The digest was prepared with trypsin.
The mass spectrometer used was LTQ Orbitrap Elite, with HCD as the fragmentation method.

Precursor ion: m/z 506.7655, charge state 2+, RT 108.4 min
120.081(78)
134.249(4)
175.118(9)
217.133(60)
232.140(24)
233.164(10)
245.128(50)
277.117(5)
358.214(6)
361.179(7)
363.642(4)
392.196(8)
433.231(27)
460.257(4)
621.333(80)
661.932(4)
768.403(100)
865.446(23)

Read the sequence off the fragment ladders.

In neutral form, the 2+ precursor at m/z 506.7655 has a mass of 1011.516 Da.

The y series goes from the C-terminus, and its starting value is water plus a proton (19.018):
y1 175.118: +156.100 = R
y2 232.140: +57.022 = G
y3 361.179: +129.039 = E
y5 621.333: +260.154 = a mass that would fit F + L/I
y6 768.403: +147.070 = F
y7 865.446: +97.043 = P
From the last y ion to the whole peptide (MH+): 147.08 = F

b ions: N-terminus first, starting mass one proton (1.007):
b2 245.128: +244.121 = a mass that would fit F + P, or L/I + M
b3 392.196: +147.068 = F

That gives FPF{260.154}EGR; these steps do not settle the rest.

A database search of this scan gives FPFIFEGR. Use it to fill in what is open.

260.154 Da is IF, whose residues add up to 260.152.
The peptide's calculated mass is 1011.518 Da.

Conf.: confident
Explained peaks:
120.081,imm F
175.118,y1
217.133,a2
232.140,y2
245.128,b2
277.117,FE internal
358.214,PFI internal
361.179,y3
392.196,b3
433.231,y7^2
621.333,y5
768.403,y6
865.446,y7